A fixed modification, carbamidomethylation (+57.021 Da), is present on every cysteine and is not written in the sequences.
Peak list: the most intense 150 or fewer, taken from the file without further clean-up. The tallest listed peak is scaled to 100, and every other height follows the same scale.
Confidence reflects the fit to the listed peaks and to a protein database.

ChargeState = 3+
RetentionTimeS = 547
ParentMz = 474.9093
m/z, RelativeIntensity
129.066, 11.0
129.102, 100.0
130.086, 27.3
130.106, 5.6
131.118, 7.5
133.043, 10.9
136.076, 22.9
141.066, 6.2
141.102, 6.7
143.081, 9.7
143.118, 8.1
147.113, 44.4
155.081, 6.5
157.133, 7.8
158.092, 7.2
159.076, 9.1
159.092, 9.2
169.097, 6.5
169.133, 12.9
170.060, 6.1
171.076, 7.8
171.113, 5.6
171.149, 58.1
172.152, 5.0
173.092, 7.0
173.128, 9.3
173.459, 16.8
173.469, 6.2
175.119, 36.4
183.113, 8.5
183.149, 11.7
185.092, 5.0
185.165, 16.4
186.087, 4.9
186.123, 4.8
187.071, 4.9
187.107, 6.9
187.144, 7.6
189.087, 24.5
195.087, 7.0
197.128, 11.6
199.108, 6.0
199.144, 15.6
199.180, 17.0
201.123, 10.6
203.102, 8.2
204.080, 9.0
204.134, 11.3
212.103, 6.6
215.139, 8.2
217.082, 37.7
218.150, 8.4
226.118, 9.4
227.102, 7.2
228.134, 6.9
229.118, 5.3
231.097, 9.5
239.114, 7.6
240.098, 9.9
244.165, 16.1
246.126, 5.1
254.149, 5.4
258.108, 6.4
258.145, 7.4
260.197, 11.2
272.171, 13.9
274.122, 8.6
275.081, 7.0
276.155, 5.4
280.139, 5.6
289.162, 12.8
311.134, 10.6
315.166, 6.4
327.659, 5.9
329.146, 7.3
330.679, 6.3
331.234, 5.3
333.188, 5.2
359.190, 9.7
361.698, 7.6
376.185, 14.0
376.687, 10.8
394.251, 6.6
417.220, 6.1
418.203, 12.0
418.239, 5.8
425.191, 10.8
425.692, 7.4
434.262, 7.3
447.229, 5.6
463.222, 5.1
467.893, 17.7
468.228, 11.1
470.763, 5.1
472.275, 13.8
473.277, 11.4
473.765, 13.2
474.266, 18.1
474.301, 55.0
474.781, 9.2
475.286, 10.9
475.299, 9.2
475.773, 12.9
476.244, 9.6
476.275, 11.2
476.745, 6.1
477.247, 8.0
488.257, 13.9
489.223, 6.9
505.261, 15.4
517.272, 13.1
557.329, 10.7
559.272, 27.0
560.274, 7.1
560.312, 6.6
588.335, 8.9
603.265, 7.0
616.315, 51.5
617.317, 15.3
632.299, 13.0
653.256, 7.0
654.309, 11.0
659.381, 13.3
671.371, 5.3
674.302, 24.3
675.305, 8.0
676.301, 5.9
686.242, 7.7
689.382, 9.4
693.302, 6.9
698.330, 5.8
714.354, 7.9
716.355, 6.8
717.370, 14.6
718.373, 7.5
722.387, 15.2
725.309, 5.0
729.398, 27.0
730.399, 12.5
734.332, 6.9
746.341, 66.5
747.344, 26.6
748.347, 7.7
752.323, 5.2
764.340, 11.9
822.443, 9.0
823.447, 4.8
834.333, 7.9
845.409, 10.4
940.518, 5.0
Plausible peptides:
* GPHHGPAPIPEEGK (confidence 90%)
Calculated mass: 1421.7052 Da
Precursor error: +0.6 ppm
Bonds covered: 6 of 13
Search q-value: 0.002
Neutral mass: 1421.706 Da
Residues the ladder does not order: G1-P2, H3-A7, P10-E12
Labelled peaks: 129.102 y(1)-H2O; 130.086 y(1)-NH3; 130.106 y(1)-H2O 13C; 147.113 y(1); 155.081 b(2); 186.123 y(2)-H2O; 187.107 y(2)-NH3; 204.134 y(2); 280.139 y(5)++; 315.166 y(3)-H2O; 327.659 b(7)++; 376.185 b(8)++; 376.687 b(8)++ 13C; 559.272 y(5); 560.274 y(5) 13C; 654.309 b(7)

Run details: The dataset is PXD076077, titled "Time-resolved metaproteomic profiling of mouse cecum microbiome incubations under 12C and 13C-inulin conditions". Enzyme: trypsin. MS/MS on Orbitrap Fusion, fragmentation by HCD.